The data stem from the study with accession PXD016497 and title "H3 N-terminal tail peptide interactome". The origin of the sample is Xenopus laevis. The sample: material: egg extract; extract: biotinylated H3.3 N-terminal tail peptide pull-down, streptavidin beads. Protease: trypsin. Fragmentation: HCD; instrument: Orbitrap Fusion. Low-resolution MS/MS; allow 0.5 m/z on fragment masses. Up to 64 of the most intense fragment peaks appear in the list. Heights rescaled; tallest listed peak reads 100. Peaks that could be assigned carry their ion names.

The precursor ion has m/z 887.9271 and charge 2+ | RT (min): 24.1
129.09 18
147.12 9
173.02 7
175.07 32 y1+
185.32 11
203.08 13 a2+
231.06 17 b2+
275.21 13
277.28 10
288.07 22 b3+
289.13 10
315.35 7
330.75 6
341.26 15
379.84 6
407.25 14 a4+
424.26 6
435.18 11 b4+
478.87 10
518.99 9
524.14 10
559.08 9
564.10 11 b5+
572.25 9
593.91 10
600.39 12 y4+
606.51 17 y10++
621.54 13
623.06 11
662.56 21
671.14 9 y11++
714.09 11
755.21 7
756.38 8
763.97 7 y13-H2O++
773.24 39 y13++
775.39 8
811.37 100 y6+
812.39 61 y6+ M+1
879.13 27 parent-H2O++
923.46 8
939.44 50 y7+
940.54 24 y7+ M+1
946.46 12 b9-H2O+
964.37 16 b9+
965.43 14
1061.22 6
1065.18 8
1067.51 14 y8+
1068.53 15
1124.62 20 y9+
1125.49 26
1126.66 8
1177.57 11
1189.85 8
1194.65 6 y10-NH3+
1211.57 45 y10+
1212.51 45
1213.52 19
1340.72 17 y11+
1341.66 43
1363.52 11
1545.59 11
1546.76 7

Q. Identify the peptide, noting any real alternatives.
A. TEGFESGKQPNYYVR [99%]

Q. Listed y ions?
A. y1, y4, y6, y7, y8, y9, y10, y11 and y13.

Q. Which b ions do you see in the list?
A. b2, b3, b4, b5 and b9.

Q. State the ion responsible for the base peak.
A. mz=811.37; ion=y6+; description=the last 6 residues (PNYYVR), charge 1+

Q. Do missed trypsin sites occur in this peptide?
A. 1, located after K8.